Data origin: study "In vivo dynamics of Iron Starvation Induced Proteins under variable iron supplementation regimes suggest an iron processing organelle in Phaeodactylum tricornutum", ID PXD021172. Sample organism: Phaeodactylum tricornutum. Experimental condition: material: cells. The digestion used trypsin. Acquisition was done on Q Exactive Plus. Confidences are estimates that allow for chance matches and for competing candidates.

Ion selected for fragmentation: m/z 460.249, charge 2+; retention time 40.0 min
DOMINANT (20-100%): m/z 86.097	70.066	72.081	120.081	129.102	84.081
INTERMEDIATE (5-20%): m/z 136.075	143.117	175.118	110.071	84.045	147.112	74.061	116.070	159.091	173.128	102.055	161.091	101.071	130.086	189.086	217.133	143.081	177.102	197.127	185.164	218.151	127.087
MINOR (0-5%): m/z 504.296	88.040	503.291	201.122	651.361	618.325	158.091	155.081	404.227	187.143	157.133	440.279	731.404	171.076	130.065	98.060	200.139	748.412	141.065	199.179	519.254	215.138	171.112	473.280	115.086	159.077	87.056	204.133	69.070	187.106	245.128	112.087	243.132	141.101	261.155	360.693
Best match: STIVDWAK (0.99)
Formula: C42H66N10O13
Matched intensity: 47%
Bond coverage: 6 of 7
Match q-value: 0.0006
Source protein: NAD(P)-binding domain-containing protein (PTTT1_LOCUS48034, A0A8J9X9E9)
Position in protein: 211-218
Measured neutral mass: 918.483 Da
Assigned peaks: 72.081 imm V; 74.061 imm T; 84.081 imm K-NH3; 86.097 imm L/I; 88.040 imm D; 129.102 y1-H2O; 130.086 y1-NH3; 147.112 y1; 159.091 imm W; 161.091 a2; 171.076 b2-H2O; 189.086 b2; 200.139 y2-H2O; 201.122 y2-NH3; 218.151 y2; 404.227 y3; 519.254 y4; 618.325 y5; 731.404 y6